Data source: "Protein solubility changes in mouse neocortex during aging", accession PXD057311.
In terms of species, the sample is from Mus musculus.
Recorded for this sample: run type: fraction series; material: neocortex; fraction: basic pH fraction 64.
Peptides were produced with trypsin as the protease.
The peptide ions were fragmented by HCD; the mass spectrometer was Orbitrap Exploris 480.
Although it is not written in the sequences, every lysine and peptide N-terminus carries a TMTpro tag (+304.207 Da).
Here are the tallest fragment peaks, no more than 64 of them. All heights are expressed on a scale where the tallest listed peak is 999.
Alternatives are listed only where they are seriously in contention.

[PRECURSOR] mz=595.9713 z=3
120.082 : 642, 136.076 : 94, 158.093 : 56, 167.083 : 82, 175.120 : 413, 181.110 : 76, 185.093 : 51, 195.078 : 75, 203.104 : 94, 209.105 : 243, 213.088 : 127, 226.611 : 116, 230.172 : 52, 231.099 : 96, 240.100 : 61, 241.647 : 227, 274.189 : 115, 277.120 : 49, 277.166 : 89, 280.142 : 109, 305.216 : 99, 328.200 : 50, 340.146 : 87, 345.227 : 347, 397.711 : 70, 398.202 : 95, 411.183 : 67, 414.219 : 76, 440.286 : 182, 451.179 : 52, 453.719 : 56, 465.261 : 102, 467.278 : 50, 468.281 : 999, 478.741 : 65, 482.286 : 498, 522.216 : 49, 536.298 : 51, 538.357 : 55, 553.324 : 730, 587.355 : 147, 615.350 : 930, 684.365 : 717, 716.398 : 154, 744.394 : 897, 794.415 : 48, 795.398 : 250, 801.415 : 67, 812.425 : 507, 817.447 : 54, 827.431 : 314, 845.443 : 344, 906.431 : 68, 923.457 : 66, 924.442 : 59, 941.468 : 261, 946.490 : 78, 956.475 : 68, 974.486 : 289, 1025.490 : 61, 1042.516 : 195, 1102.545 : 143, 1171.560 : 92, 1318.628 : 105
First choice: YFETEQMAHAVR
Conf.: near certain, 99%
Mods: only the fixed ones; Error: +4.5 ppm; Share of listed intensity explained: 91%; Cleavages seen: 11 of 11; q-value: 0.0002; Protein match: F-BAR and double SH3 domains protein 2 (Fchsd2, Q3USJ8); Species: Mus musculus; Precursor neutral mass: 1784.892 Da
What each peak is: 175.120 y1, 274.189 y2, 345.227 y3, 482.286 y4, 241.647 y4 2+, 553.324 y5, 277.166 y5 2+, 684.365 y6, 812.425 y7, 941.468 y8, 1042.516 y9, 1171.560 y10, 1318.628 y11, 468.281 b1, 615.350 b2, 744.394 b3, 845.443 b4, 974.486 b5, 1102.545 b6, 158.093 y1-NH3, 328.200 y3-NH3, 465.261 y4-NH3, 536.298 y5-NH3, 795.398 y7-NH3, 398.202 y7-NH3 2+, 923.457 y8-H2O, 924.442 y8-NH3, 1025.490 y9-NH3, 827.431 b4-H2O, 956.475 b5-H2O, 440.286 a1, 587.355 a2, 716.398 a3, 817.447 a4, 946.490 a5, 181.110 int AH-CO, 203.104 int ET-CO, 209.105 int AH, 213.088 int ET-H2O, 231.099 int ET, 277.120 int FE, 280.142 int AHA, 340.146 int MAH, 411.183 int MAHA, 120.082 immonium F, 136.076 immonium Y, 305.216 tag ion